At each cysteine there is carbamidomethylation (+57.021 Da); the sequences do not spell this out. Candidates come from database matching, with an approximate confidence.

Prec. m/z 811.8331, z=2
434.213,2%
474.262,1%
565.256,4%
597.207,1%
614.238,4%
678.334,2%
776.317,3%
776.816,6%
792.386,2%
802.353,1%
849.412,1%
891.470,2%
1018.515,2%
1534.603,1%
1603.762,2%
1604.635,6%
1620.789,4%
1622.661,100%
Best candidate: APTDNDCGNLMQMR (prob. 90%)
Modifications: only the fixed ones
Formula: C62H103N21O24S3
Calculated mass: 1621.6647 Da
Cleavages seen: 7 of 13
Matched peaks: y_3 (434.213), y_4 (565.256), b_6-NH3 (597.207), b_6 (614.238), y_5 (678.334), y_13^2 (776.317), y_6 (792.386), y_7 (849.412), y_13-NH3 (1534.603), precursor (1622.661)

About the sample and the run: Digestion of the proteins employed trypsin.